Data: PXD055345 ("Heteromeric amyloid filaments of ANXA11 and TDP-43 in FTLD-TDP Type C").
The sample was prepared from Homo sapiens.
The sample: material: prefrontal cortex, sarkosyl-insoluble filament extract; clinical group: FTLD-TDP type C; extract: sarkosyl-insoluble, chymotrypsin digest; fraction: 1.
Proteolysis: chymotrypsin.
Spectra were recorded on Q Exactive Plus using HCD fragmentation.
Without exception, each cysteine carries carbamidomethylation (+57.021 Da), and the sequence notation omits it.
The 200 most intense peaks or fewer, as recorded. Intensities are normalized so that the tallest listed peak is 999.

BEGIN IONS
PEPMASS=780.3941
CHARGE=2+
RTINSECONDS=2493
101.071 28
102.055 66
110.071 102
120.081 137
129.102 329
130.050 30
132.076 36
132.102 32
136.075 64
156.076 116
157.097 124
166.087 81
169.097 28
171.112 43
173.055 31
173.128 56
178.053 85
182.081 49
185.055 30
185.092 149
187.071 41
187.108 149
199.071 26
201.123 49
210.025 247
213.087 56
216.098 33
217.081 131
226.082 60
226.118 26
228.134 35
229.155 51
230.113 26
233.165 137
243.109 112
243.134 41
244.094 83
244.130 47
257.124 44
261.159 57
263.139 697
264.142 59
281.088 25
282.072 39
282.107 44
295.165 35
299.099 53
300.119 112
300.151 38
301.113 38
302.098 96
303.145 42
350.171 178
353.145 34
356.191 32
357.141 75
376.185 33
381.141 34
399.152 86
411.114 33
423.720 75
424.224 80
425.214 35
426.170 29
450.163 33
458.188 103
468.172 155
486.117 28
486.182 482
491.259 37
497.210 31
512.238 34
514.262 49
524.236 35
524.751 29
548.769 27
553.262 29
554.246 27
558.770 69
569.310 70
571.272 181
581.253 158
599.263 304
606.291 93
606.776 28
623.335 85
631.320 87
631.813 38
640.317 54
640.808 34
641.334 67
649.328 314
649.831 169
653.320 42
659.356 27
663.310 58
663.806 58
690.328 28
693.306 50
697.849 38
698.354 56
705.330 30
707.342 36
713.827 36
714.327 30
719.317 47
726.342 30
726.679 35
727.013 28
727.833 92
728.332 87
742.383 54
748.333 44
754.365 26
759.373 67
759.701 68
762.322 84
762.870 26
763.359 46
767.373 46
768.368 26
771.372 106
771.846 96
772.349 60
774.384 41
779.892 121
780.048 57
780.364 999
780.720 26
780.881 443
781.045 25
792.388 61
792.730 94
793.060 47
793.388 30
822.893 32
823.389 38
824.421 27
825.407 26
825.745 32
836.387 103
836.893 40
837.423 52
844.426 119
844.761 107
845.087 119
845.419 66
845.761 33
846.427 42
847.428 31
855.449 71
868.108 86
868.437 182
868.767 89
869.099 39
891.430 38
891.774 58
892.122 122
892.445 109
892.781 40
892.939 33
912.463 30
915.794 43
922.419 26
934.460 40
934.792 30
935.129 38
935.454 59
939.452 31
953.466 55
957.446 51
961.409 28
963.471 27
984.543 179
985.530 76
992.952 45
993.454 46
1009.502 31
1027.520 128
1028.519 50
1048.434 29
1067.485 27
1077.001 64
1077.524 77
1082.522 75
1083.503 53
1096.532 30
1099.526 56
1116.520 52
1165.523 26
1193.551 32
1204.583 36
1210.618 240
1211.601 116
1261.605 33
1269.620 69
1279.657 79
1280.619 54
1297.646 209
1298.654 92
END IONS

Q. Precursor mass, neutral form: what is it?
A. 1558.774 Da, the result of (m/z minus 1.00728) times 2.

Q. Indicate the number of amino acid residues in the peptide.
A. Residue count: 14.

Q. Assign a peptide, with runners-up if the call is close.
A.
1) NQLGRPASEEKSPF, probability 99%

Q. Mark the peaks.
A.
166.087	y1
263.139	y2
350.171	y3
823.389	y7
243.109	b2
356.191	b3
569.310	b5
1082.522	b10
1210.618	b11
1297.646	b12
649.328	b12 2+
697.849	b13 2+
719.317	y6-NH3
226.082	b2-NH3
1280.619	b12-NH3
640.317	b12-H2O 2+
640.808	b12-NH3 2+
101.071	Imm-Q
102.055	Imm-E
120.081	Imm-F
264.142	y2 isotope
649.831	b12 2+ isotope
698.354	b13 2+ isotope
1298.654	b12 isotope

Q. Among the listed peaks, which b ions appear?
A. b2, b3, b5, b10, b11, b12 and b13.

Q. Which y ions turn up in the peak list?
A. y1, y2, y3 and y7.

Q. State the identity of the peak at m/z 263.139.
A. Peak m/z 263.139 -> y2: the last 2 residues (PF), charge 1+.

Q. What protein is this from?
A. Mitochondrial glutamate carrier 1 (SLC25A22, Q9H936), residues 212 to 225.